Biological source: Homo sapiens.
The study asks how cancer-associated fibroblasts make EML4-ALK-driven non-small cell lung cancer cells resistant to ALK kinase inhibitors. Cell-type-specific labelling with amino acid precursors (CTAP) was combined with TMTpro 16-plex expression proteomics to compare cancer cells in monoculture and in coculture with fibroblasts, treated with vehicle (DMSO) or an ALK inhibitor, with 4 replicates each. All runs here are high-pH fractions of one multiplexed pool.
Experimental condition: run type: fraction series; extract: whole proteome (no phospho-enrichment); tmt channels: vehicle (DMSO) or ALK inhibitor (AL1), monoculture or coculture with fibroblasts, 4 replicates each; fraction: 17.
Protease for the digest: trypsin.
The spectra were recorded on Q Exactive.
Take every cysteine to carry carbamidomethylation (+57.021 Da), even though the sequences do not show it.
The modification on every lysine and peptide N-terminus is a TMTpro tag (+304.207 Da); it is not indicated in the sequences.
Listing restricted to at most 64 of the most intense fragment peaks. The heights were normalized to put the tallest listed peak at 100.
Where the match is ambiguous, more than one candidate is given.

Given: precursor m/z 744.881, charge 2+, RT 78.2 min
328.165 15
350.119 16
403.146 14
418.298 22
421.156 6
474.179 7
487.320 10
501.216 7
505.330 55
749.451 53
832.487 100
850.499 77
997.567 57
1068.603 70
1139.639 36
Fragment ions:
350.119 → y3
421.156 → y4
418.298 → b1
505.330 → b2
749.451 → b4
850.499 → b5
997.567 → b6
1068.603 → b7
1139.639 → b8
403.146 → y4-H2O
474.179 → y5-H2O
487.320 → b2-H2O
832.487 → b5-H2O
Peptide: LSPFTFAATDD (99%)
Mods: only the fixed ones | Elemental formula: C62[13C]7H102N12[15N]2O22 | Cleavages seen: 7 of 10 | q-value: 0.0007 | From protein: V-type proton ATPase 116 kDa subunit a 3 (TCIRG1, Q13488) | Residues: 820-830 | Taxon: Homo sapiens